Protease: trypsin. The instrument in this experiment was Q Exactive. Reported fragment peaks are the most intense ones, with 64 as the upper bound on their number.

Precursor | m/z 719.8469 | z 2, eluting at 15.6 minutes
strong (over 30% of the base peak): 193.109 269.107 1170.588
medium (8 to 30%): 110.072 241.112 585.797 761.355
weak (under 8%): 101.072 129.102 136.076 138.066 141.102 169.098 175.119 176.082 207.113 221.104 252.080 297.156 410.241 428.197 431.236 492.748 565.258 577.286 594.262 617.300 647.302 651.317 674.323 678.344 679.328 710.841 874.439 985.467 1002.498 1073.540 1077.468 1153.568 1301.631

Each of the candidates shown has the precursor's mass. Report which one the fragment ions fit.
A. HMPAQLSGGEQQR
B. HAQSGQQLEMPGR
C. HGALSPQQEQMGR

HMPAQLSGGEQQR, option A. Per candidate, the matched b and y ions number 15 for A, 3 for B and 3 for C.

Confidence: almost certain
Matched peaks:
mz,ion
101.072,imm. Q
110.072,imm. H
141.102,int PA-CO
169.098,int PA
175.119,y1
241.112,a2
269.107,b2
297.156,int PAQ
410.241,int PAQL
428.197,int MPAQ
431.236,y3
492.748,y9-H2O 2+
565.258,b5
577.286,y11-NH3 2+
585.797,y11 2+
617.300,y5
651.317,y12 2+
674.323,y6
678.344,b6
710.841,parent-H2O 2+
761.355,y7
874.439,y8
985.467,y9-NH3
1002.498,y9
1073.540,y10
1153.568,y11-NH3
1170.588,y11
1301.631,y12